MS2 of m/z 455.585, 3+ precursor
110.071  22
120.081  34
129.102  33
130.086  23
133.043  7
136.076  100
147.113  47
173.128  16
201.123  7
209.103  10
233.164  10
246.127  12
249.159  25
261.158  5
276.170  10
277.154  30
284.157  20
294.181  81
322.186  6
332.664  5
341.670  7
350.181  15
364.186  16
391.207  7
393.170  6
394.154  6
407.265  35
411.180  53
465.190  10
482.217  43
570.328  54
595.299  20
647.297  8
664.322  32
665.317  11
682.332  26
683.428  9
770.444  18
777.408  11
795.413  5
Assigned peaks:
ion	m/z
y1 +K	147.113
y2 +F	294.181
y3 +L	407.265
y4 +Y	570.328
y6 +SL	770.444
b3 +C(+57.02)IH	411.180
b4 +A	482.217
b5 +L	595.299
b6 +S	682.332
b6++	341.670
b7 +L	795.413
y1-H2O	129.102
y1-NH3	130.086
y2-H2O	276.170
y2-NH3	277.154
b3-H2O	393.170
b6-H2O	664.322
b6-H2O++	332.664
b7-H2O	777.408
a1	133.043
a2	246.127
internal LS-CO	173.128
internal LS	201.123
internal HA	209.103
internal LF-CO	233.164
internal LF	261.158
internal IHA	322.186
internal SLY	364.186
immonium H	110.071
immonium F	120.081
immonium Y	136.076
Peptide call: C(+57.02)IHALSLYLFK (confidence 99%)
Modifications: carbamidomethylation on C1 | Chemical formula: C65H101N15O15S | Theoretical neutral mass: 1363.7322 Da | Termini: one end was not made by the enzyme

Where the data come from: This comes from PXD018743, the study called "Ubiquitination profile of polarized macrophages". Taxonomy: Mus musculus. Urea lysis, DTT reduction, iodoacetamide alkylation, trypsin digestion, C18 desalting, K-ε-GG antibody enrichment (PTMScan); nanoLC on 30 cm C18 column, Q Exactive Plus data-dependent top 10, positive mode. Experimental condition: material: macrophages; treatment: lipopolysaccharide; extract: K-ε-GG ubiquitin remnant peptide enrichment. Protease used: trypsin. The spectra were recorded with HCD fragmentation.